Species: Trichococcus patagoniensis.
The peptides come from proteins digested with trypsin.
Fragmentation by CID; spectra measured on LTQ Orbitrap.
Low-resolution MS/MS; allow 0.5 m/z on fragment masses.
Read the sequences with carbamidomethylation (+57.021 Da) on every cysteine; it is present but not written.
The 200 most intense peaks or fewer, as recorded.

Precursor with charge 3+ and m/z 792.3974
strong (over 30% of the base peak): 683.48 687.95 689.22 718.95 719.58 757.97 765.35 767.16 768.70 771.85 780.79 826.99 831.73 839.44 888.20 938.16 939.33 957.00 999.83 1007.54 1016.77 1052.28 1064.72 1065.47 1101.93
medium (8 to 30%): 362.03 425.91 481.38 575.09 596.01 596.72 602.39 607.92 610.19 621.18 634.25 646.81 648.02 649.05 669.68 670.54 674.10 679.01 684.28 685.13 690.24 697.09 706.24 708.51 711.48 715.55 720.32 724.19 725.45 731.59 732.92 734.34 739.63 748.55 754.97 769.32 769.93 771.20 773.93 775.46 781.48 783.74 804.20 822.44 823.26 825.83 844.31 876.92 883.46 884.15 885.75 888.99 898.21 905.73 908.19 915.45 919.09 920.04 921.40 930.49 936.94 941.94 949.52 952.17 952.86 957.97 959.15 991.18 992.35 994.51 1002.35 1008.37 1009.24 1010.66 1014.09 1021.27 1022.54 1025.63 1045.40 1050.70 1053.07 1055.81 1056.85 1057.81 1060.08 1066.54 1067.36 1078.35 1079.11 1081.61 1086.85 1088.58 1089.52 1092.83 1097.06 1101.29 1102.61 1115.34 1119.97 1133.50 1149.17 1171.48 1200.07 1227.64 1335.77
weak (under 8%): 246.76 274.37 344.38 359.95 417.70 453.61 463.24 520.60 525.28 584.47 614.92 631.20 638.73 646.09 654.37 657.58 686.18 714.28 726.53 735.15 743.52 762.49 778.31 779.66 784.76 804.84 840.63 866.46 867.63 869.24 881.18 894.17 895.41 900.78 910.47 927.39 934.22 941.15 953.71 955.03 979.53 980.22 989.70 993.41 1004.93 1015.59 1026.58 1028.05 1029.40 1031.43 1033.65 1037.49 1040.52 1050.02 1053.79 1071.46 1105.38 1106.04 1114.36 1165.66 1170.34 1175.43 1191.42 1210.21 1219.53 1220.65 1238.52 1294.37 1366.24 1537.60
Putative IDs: {"VM[+15.9949]IVGM[+15.9949]EKEVFAAVDNFTNTK": "99%"}
Mods: oxidation on M2 and oxidation on M6; Elemental formula: C104H167N25O34S2; Monoisotopic mass: 2374.1549 Da; Precursor error: +6.5 ppm; Source protein: Exopolysaccharide biosynthesis polyprenyl glycosylphosphotransferase (C8U37_106172, A0A2T5IMJ7); Position in protein: 141-161; Organism: Trichococcus patagoniensis; Observed mass: 2374.170 Da; Order not shown by the fragments: V1-G5, M6-V10, F11-A13
Peaks accounted for: y3+ 362.03 | y4+ 463.24 | b10++ 575.09 | y5+ 610.19 | b13++ 719.58 | y6+ 724.19 | b14++ 768.70 | y7+ 839.44 | y7+ iso1 840.63 | b16++ 883.46 | y16++ 930.49 | b17++ 957.00 | b18++ 1007.54 | b19++ 1064.72 | b20++ 1115.34 | y11+ 1227.64